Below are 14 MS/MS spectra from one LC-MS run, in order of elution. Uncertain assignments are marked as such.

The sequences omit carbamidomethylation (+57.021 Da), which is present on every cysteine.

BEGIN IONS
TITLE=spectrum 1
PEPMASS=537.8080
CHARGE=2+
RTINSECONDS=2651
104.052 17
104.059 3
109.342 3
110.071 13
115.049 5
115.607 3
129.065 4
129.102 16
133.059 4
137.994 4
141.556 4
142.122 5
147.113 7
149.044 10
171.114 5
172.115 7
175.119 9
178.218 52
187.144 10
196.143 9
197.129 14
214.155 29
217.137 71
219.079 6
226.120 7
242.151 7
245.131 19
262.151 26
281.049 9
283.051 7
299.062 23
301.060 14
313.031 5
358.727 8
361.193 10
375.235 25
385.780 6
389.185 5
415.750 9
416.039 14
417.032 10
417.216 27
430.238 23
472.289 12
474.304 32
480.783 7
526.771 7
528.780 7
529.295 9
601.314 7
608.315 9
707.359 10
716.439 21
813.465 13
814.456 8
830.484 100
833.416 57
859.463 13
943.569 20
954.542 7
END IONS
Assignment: MLNK(+114.04)VLSR, probability 99%
PTMs: a diglycine remnant of ubiquitin on K4; Molecular formula: C45H83N15O13S; Mass error: -0.1 ppm; Bonds covered: 7 of 7; Source protein: Ubiquitin carboxyl-terminal hydrolase isozyme L1 (UCHL1, P09936); Order not shown by the fragments: none
Fragment ions: 175.119 (y(1)+); 262.151 (y(2)+); 375.235 (y(3)+); 474.304 (y(4)+); 716.439 (y(5)+); 358.727 (y(5)++); 830.484 (y(6)+); 415.750 (y(6)++); 943.569 (y(7)+); 472.289 (y(7)++); 245.131 (b(2)+); 601.314 (b(4)+); 813.465 (b(6)+); 217.137 (a(2)+); 529.295 (prec-NH3++); 104.052 (imm. M)

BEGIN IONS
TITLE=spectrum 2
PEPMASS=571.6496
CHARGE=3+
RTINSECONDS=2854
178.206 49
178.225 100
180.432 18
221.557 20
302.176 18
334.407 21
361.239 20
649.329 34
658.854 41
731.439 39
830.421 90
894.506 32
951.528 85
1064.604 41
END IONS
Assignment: SGK(+114.04)YVLGYK(+114.04)QTLK, probability 40% or something else, probability 60%
Fragment ions: 361.239 (y(3)+); 731.439 (y(5)+); 894.506 (y(6)+); 951.528 (y(7)+); 1064.604 (y(8)+); 649.329 (b(5)+)

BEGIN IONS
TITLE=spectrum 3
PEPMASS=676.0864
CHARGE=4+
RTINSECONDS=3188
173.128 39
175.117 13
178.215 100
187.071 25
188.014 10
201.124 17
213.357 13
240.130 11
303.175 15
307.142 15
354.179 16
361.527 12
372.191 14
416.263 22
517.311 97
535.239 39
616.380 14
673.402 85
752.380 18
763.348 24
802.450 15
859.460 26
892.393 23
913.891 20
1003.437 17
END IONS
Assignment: EK(+114.04)MLAAK(+114.04)SADGSAPAGEGEGVTLQR, probability 40% or something else, probability 60%
Fragment ions: 175.117 (y(1)+); 303.175 (y(2)+); 416.263 (y(3)+); 517.311 (y(4)+); 616.380 (y(5)+); 673.402 (y(6)+); 802.450 (y(7)+); 859.460 (y(8)+); 372.191 (b(2)+); 354.179 (b(2)-H2O+); 173.128 (VT-CO internal); 187.071 (AD internal); 201.124 (VT internal)

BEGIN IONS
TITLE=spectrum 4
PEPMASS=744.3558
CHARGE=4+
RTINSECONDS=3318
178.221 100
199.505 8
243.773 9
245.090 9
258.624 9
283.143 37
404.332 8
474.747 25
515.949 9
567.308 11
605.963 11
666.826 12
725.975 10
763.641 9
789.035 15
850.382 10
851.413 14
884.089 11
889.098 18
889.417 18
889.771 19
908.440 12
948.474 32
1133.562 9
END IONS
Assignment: FYGK(+114.04)NSSYVHGGLDSN(+0.98)GKPADAVYGQK, probability 50% or FYGK(+114.04)N(+0.98)SSYVHGGLDSNGKPADAVYGQK, probability 10% or something else, probability 40%
Fragment ions (best match): 851.413 (y(8)+); 948.474 (y(9)+); 474.747 (y(9)++); 567.308 (y(11)++); 789.035 (y(23)+++); 283.143 (a(2)+)

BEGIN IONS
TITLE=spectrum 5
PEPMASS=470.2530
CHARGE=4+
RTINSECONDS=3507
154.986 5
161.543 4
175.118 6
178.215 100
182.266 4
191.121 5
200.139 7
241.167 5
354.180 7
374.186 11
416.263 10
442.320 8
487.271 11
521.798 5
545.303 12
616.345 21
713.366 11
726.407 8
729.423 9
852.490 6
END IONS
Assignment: K(+114.04)MIYEQK(+114.04)IAELQR, probability 90%
PTMs: a diglycine remnant of ubiquitin on K1 and a diglycine remnant of ubiquitin on K7; Molecular formula: C81H136N24O25S; Mass error: -0.0 ppm; Bonds covered: 7 of 12; Source protein: Ubiquitin carboxyl-terminal hydrolase isozyme L5 (UCHL5, Q9Y5K5); Order not shown by the fragments: K1-M2, Y4-K7, L11-Q12
Fragment ions: 175.118 (y(1)+); 416.263 (y(3)+); 545.303 (y(4)+); 616.345 (y(5)+); 729.423 (y(6)+); 374.186 (b(2)+); 487.271 (b(3)+)

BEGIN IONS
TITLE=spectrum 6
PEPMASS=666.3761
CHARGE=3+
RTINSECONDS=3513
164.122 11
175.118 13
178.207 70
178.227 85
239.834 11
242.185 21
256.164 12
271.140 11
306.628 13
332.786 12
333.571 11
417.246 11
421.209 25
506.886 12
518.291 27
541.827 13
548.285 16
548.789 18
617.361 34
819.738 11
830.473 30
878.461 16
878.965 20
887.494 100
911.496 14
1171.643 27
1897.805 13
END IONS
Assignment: IKVN(+0.98)GK(+114.04)AGNLGGGVVTIER, probability 90%
PTMs: deamidation on N4 and a diglycine remnant of ubiquitin on K6; Molecular formula: C85H149N27O28; Mass error: -0.0 ppm; Bonds covered: 8 of 18; Source protein: Large ribosomal subunit protein eL22 (RPL22, P35268); Order not shown by the fragments: I1-K2, V3-A7, G8-L10, G12-V14, I17-E18
Fragment ions: 175.118 (y(1)+); 417.246 (y(3)+); 518.291 (y(4)+); 617.361 (y(5)+); 830.473 (y(8)+); 887.494 (y(9)+); 1171.643 (y(12)+); 878.461 (y(17)++); 242.185 (b(2)+); 256.164 (GVV internal); 271.140 (GGGV internal); 878.965 (y(17)++ isotope)

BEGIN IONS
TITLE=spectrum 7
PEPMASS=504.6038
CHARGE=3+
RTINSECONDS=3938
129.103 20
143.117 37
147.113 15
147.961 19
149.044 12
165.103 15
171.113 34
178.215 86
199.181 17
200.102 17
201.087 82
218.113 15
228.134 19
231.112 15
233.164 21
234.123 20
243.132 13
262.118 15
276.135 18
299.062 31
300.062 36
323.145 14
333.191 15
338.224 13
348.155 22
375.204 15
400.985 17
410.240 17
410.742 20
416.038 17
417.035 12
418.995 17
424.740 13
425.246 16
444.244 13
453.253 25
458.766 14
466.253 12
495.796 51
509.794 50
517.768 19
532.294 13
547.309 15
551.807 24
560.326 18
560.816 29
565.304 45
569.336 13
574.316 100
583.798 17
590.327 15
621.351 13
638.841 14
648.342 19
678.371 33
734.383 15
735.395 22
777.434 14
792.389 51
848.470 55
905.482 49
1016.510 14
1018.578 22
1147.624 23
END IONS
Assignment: AGGHK(+114.04)LGLGLEFQA, probability 99%
PTMs: a diglycine remnant of ubiquitin on K5; Molecular formula: C67H106N20O20; Mass error: +0.2 ppm; Bonds covered: 8 of 13; Source protein: Non-selective voltage-gated ion channel VDAC1 (VDAC1, P21796); Order not shown by the fragments: A1-H4, K5-L6, Q13-A14
Fragment ions: 218.113 (y(2)+); 323.145 (b(4)+); 678.371 (b(6)+); 735.395 (b(7)+); 848.470 (b(8)+); 424.740 (b(8)++); 905.482 (b(9)+); 453.253 (b(9)++); 1018.578 (b(10)+); 509.794 (b(10)++); 1147.624 (b(11)+); 574.316 (b(11)++); 200.102 (y(2)-H2O+); 201.087 (y(2)-NH3+); 348.155 (y(3)-NH3+); 444.244 (b(9)-H2O++); 565.304 (b(11)-H2O++); 638.841 (b(12)-H2O++); 228.134 (GLG internal)

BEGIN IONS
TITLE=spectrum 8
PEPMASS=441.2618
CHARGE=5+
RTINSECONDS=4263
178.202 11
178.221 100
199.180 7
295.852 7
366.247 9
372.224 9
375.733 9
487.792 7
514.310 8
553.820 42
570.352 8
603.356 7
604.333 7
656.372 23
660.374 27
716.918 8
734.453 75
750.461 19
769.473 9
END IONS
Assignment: SK(+114.04)LAAAILGGVDQIHIKPGAK isolated at M+1, probability 90%
PTMs: a diglycine remnant of ubiquitin on K2; Molecular formula: C98H169N29O28; Bonds covered: 7 of 20; Source protein: rRNA 2'-O-methyltransferase fibrillarin (FBL, P22087); Order not shown by the fragments: S1-A6, D12-I14, H15-K17, P18-K21
Fragment ions: 372.224 (y(4)+); 750.461 (y(7)+); 375.733 (y(7)++); 553.820 (y(10)++); 603.356 (y(11)++); 660.374 (y(13)++); 716.918 (y(14)++); 656.372 (b(6)+); 487.792 (y(9)-NH3++)

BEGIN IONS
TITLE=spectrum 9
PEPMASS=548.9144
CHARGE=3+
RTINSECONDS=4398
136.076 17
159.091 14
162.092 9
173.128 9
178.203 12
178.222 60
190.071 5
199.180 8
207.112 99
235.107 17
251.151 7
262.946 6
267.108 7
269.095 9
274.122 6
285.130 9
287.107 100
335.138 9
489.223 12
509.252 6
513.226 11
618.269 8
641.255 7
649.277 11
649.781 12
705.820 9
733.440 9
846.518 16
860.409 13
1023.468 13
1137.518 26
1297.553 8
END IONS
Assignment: SFICNYK(+114.04)EHWF, probability 99%
PTMs: a diglycine remnant of ubiquitin on K7; Molecular formula: C77H101N19O20S; Mass error: +1.4 ppm; Bonds covered: 7 of 10; Source protein: Ataxin-3 (ATXN3, P54252); Order not shown by the fragments: S1-F2, H9-F11
Fragment ions: 489.223 (y(3)+); 618.269 (y(4)+); 860.409 (y(5)+); 1023.468 (y(6)+); 1137.518 (y(7)+); 1297.553 (y(8)+); 649.277 (y(8)++); 705.820 (y(9)++); 235.107 (b(2)+); 207.112 (a(2)+); 267.108 (EH internal); 274.122 (IC internal); 509.252 (K(+114.04)EH internal); 136.076 (imm. Y); 159.091 (imm. W); 649.781 (y(8)++ isotope)

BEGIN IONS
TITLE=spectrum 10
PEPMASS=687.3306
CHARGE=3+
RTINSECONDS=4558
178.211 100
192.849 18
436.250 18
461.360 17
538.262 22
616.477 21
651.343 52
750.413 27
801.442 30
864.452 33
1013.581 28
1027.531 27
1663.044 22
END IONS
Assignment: VM(+15.99)NK(+114.04)DQWYNVLEFSR isolated at M+1, probability 90%
PTMs: oxidation on M2 and a diglycine remnant of ubiquitin on K4; Molecular formula: C91H135N25O28S; Bonds covered: 5 of 14; Source protein: DCN1-like protein 5 (DCUN1D5, Q9BTE7); Order not shown by the fragments: V1-W7, E12-R15
Fragment ions: 538.262 (y(4)+); 651.343 (y(5)+); 750.413 (y(6)+); 864.452 (y(7)+); 1027.531 (y(8)+)

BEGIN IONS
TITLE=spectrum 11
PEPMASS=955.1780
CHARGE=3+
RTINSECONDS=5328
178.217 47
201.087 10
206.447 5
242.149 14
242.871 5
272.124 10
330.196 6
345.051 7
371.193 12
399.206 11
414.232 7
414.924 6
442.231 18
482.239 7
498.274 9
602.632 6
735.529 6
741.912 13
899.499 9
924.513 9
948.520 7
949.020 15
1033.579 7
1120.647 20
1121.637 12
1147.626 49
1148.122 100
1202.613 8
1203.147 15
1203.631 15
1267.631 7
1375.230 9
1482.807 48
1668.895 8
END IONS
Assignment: GLAEAQPMAVVQSVPGAHPVPVYAFSIK, probability 90%
PTMs: none; Molecular formula: C132H207N33O36S; Mass error: +0.7 ppm; Bonds covered: 11 of 27; Source protein: Protein PML (PML, P29590); Order not shown by the fragments: G1-A3, P7-M8, A9-V10, V11-Q12, S13-V14, P15-H18, P19-V20, V22-K28
Fragment ions: 414.232 (y(7)++); 924.513 (y(8)+); 1120.647 (y(10)+); 1482.807 (y(14)+); 741.912 (y(14)++); 1668.895 (y(16)+); 948.520 (y(18)++); 1033.579 (y(20)++); 1147.626 (y(22)++); 242.149 (b(3)+); 371.193 (b(4)+); 442.231 (b(5)+); 330.196 (y(3)-NH3+); 1203.147 (y(23)-NH3++); 201.087 (AE internal); 272.124 (AEA internal); 399.206 (PMAV internal); 498.274 (PMAVV internal); 949.020 (y(18)++ isotope); 1148.122 (y(22)++ isotope)

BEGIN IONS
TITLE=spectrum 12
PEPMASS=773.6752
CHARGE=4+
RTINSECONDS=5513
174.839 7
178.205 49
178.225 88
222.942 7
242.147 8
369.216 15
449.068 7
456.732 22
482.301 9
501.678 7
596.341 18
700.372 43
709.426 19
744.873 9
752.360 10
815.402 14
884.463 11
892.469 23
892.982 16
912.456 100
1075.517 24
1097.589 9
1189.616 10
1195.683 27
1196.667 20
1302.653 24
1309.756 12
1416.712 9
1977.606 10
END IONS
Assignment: GILQLDK(+114.04)VDVIPVTAINLYPDGPEK(+114.04)R, probability 35% or something else, probability 65%
Fragment ions: 700.372 (y(5)+); 815.402 (y(6)+); 912.456 (y(7)+); 456.732 (y(7)++); 1075.517 (y(8)+); 1302.653 (y(10)+); 892.469 (y(15)++); 1195.683 (b(10)+); 1196.667 (b(21)++); 369.216 (PVTA internal); 482.301 (PVTAI internal); 596.341 (PVTAIN internal)

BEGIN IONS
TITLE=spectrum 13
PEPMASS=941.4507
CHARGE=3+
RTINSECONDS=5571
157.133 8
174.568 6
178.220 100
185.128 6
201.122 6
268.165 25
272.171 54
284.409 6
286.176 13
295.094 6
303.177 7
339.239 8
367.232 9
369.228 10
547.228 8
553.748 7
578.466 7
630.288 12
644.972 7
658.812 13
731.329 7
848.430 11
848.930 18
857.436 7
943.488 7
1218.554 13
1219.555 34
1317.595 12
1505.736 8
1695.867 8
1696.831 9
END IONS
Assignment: AGMFVSK(+114.04)FFGGYVPEM(+15.99)VLTPDDQR isolated at M+1, probability 90%
PTMs: a diglycine remnant of ubiquitin on K7 and oxidation on M16; Molecular formula: C127H189N31O38S2; Bonds covered: 6 of 23; Source protein: Methionine--tRNA ligase, cytoplasmic (MARS1, P56192); Order not shown by the fragments: A1-V13, E15-M16, V17-L18, P20-D22, Q23-R24
Fragment ions: 303.177 (y(2)+); 630.288 (y(5)+); 731.329 (y(6)+); 943.488 (y(8)+); 1219.555 (y(10)+); 658.812 (y(11)++); 1505.736 (b(13)+)

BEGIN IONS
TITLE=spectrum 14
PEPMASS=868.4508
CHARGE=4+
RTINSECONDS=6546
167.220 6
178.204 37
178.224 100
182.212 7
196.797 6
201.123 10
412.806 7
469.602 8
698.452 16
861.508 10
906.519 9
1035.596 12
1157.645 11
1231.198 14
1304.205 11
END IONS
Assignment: DIEQFTEFFENPAFRPDGLK(+114.04)LYPTLVIR isolated at M+1, probability 60% or something else, probability 40%
Fragment ions: 698.452 (y(6)+); 861.508 (y(7)+); 1035.596 (y(17)++); 1304.205 (y(21)++); 201.123 (a(2)+)

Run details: Derived from Homo sapiens. Conditions of this sample: strain: HEK293T; material: cells; genotype: mysterin RING finger and ATPase mutant (H4014N/K2426A/K2775A) overexpression; extract: K-ε-GG ubiquitin remnant peptide enrichment. Protease for the digest: trypsin. The fragmentation method was HCD, and the measurements were made on Orbitrap Fusion Lumos.